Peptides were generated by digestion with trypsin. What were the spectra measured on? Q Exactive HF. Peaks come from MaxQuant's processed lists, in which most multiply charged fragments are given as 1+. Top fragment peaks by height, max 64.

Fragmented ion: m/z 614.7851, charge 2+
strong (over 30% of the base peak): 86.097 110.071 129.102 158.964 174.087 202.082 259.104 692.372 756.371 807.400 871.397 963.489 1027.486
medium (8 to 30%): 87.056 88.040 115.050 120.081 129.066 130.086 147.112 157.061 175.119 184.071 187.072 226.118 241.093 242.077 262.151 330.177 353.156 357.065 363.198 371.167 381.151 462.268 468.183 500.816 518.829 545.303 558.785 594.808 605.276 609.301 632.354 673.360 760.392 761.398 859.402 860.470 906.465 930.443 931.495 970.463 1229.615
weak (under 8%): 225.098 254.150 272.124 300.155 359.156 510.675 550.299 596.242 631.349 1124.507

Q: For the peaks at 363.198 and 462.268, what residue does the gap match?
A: The observed gap, 99.070, agrees with the residue mass of valine (V), 99.068.

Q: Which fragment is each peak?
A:
* 175.119 = y1+ +R
* 262.151 = y2+ +S
* 363.198 = y3+ +T
* 462.268 = y4+ +V
* 609.301 = y5+ +M[Oxidation]
* 756.371 = y6+ +F
* 871.397 = y7+ +D
* 970.463 = y8+ +V
* 1027.486 = y9+ +G
* 202.082 = b2+ +NS
* 259.104 = b3+ +G
* 545.303 = y5-CH4SO+
* 692.372 = y6-CH4SO+
* 807.400 = y7-CH4SO+
* 906.465 = y8-CH4SO+
* 963.489 = y9-CH4SO+
* 184.071 = b2-H2O+
* 241.093 = b3-H2O+
* 242.077 = b3-NH3+
* 87.056 = a1+
* 174.087 = a2+
* 272.124 = internal-GVD
* 359.156 = internal-SGVD
* 88.040 = D immonium
* 120.081 = F immonium

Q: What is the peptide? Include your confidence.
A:
1) NSGVDFM[Oxidation]VTSR: 99%